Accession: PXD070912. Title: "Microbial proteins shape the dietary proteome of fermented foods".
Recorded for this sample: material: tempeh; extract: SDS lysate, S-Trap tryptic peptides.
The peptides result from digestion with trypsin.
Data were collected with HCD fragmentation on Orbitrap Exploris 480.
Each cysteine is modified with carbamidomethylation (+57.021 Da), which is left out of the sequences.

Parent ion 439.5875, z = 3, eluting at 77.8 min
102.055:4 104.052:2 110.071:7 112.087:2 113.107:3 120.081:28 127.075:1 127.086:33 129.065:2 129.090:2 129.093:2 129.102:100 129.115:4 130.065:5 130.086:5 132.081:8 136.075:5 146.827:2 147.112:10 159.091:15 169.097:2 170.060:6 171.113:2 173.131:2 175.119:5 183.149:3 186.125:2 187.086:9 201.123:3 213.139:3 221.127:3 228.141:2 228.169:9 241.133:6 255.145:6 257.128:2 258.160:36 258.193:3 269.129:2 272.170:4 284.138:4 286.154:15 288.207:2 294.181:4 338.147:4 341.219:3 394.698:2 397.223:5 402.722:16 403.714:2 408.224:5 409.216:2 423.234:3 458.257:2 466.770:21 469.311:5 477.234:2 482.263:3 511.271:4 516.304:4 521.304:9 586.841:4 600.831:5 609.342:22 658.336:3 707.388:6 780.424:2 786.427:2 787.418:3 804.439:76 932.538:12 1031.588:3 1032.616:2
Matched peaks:
147.112: y1 +K
294.181: y2 +F
408.224: y3 +N
521.304: y4 +L
707.388: y5 +W
804.439: y6 +P
402.722: y6^2+
932.538: y7 +K
466.770: y7^2+
1031.588: y8 +V
516.304: y8^2+
609.342: y9^2+ +W
286.154: b2 +VW
129.102: y1-18
130.086: y1-17
787.418: y6-17
458.257: y7-17^2+
600.831: y9-17^2+
258.160: a2
228.169: int VK
284.138: int PW
397.223: int PWL
658.336: int PWLNF
120.081: imm F
159.091: imm W
Top candidate: VWVKPWLNFK (prob. 99%)
Modifications: none | Formula: C68H97N15O12 | Theoretical neutral mass: 1315.7441 Da | Precursor error: -2.6 ppm | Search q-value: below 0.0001 | Measured neutral mass: 1315.741 Da